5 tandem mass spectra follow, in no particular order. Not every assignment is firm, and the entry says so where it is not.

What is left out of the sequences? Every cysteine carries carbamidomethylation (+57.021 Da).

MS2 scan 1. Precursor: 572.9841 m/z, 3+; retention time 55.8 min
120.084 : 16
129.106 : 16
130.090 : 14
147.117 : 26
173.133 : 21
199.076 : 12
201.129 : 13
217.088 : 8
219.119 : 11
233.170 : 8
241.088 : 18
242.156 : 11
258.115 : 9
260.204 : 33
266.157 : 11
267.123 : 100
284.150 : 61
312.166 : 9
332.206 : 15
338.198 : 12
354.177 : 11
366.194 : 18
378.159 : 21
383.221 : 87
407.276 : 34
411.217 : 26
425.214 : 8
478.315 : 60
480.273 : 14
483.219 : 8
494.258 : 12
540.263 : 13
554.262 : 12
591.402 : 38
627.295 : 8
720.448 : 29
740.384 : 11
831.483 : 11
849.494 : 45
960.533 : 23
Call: (carb)-LNLDQLKEEIAFLK (uncertain, 60%) or SIHSAMERTPPHLLK (outside chance, 15%)
Marked peaks (best match): 480.273 -> y8-H2O(2+) | 740.384 -> b6 | 960.533 -> y8-NH3

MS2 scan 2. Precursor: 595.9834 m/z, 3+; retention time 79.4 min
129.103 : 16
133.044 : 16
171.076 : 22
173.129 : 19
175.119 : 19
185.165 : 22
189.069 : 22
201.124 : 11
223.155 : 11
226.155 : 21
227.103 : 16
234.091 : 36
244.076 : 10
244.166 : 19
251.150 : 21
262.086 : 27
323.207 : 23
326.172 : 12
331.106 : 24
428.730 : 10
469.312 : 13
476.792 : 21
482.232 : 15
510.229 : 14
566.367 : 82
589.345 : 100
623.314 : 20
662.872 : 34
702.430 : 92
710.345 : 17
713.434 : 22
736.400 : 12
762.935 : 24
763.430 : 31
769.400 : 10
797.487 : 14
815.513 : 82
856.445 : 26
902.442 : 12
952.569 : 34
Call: CTSISGDLHILPVAFR (probable, 90%)
Bond coverage: 7 of 15
Protein: Epidermal growth factor receptor (EGFR, P00533)
Stretches of unproven order: C1-T2, S3-I4, S5-L8, P12-F15
Marked peaks: 133.044 -> a1 | 173.129 -> int SI-CO | 175.119 -> y1 | 201.124 -> int SI | 223.155 -> int LH-CO | 234.091 -> a2 | 244.076 -> b2-H2O | 251.150 -> int LH | 262.086 -> b2 | 331.106 -> b3-H2O | 476.792 -> y8(2+) | 589.345 -> y5 | 662.872 -> y12(2+) | 702.430 -> y6 | 762.935 -> y14(2+) | 763.430 -> y14(2+)+i | 815.513 -> y7 | 952.569 -> y8

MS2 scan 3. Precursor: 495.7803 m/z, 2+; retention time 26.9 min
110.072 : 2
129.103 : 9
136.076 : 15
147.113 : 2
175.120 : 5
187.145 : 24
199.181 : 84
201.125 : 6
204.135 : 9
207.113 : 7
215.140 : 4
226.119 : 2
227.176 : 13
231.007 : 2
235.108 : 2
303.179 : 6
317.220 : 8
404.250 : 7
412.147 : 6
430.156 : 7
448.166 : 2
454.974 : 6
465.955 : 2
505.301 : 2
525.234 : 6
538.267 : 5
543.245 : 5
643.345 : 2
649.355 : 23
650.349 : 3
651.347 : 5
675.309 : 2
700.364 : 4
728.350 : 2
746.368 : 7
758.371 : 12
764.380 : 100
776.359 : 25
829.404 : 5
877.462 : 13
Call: LIDGSTSIGK (secure, 99%)
Bond coverage: 8 of 9
Protein: Vitrin (VIT, Q6UXI7)
Stretches of unproven order: G4-S5
Marked peaks: 129.103 -> y1-H2O | 147.113 -> y1 | 199.181 -> a2 | 201.125 -> int SI | 204.135 -> y2 | 227.176 -> b2 | 317.220 -> y3 | 404.250 -> y4 | 505.301 -> y5 | 649.355 -> y7 | 746.368 -> y8-H2O | 764.380 -> y8 | 877.462 -> y9

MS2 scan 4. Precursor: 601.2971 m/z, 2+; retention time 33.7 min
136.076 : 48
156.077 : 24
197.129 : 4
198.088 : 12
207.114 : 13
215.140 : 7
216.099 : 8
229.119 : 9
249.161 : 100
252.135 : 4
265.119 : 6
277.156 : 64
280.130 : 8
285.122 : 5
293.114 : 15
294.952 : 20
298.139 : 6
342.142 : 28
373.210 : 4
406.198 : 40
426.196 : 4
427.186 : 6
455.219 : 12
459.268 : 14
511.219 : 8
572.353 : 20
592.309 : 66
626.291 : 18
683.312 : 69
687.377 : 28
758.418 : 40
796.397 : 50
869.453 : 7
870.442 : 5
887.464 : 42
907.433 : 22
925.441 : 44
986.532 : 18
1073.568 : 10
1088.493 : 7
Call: LYEIGGNIGEH (secure, 99%)
Bond coverage: 8 of 10
Protein: Rho GTPase-activating protein 28 (ARHGAP28, Q9P2N2)
Stretches of unproven order: G6-I8
Marked peaks: 136.076 -> immonium Y | 156.077 -> y1 | 249.161 -> a2 | 265.119 -> int YE-CO | 277.156 -> b2 | 285.122 -> y2 | 293.114 -> int YE | 342.142 -> y3 | 406.198 -> b3 | 626.291 -> y6 | 683.312 -> y7 | 796.397 -> y8 | 907.433 -> y9-H2O | 925.441 -> y9 | 1088.493 -> y10

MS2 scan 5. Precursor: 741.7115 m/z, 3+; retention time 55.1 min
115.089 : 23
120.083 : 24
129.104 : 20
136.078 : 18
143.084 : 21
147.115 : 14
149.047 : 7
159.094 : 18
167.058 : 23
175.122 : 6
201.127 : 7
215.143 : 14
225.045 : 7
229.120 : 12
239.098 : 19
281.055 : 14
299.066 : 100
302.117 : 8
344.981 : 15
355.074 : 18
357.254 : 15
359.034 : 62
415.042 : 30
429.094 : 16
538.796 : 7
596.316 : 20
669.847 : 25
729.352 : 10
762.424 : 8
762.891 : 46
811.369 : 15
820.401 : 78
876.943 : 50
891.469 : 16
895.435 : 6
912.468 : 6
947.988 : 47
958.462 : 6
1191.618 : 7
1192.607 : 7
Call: (ac)-SAKAAIDWFDGKEFSGNPIK (probable, 95%)
Bond coverage: 12 of 19
Protein: RNA-binding protein FUS (FUS, P35637)
Stretches of unproven order: S1-K3, G11-K12, F14-N17, P18-I19
Marked peaks: 115.089 -> int AA-CO | 120.083 -> immonium F | 129.104 -> y1-H2O | 143.084 -> int AA | 147.115 -> y1 | 159.094 -> immonium W | 201.127 -> int ID-CO | 229.120 -> int ID | 302.117 -> int DW | 357.254 -> y3 | 538.796 -> y10(2+) | 596.316 -> y11(2+) | 669.847 -> y12(2+) | 762.424 -> y7 | 762.891 -> y13(2+) | 820.401 -> y14(2+) | 876.943 -> y15(2+) | 891.469 -> y8 | 912.468 -> y16(2+) | 947.988 -> y17(2+) | 1191.618 -> y11

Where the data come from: The sample was sourced from Homo sapiens. How were the ions fragmented? By HCD.